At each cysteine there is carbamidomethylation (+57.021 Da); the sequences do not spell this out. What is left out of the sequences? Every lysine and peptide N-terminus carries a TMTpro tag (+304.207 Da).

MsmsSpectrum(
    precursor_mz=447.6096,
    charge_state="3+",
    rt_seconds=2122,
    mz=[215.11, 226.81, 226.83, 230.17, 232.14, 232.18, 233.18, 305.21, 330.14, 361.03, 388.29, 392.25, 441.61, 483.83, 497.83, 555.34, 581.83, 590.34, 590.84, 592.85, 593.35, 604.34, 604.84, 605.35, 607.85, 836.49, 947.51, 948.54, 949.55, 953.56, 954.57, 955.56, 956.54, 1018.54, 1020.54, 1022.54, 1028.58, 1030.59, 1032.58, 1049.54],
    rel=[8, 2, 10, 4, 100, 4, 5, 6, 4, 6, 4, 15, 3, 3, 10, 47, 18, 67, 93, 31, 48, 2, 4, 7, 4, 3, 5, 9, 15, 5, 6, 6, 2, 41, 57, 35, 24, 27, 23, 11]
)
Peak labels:
y2-NH3	215.11
y2	232.14
cleaved tag	305.21
y3-NH3	330.14
b1	392.25
precursor-H2O^3	441.61
b4^2	497.83
b5^2	555.34
y5	836.49
Candidate sequences:
1. SLGKDGR, 95%
Mods: only the fixed ones; Chemical formula: C45[13C]14H103N13[15N]4O17; Mass error: +0.1 ppm; Explained intensity: 25%; Bond coverage: 4 of 6; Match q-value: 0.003; Neutral mass: 1339.807 Da; Order taken from the database: G3-K4, G6-R7

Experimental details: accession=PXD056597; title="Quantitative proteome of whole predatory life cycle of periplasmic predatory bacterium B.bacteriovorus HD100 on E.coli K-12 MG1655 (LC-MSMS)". Sample from Bdellovibrio bacteriovorus HD100. Proteolytic enzyme: trypsin. Mass spectrometer used: Orbitrap Fusion Lumos.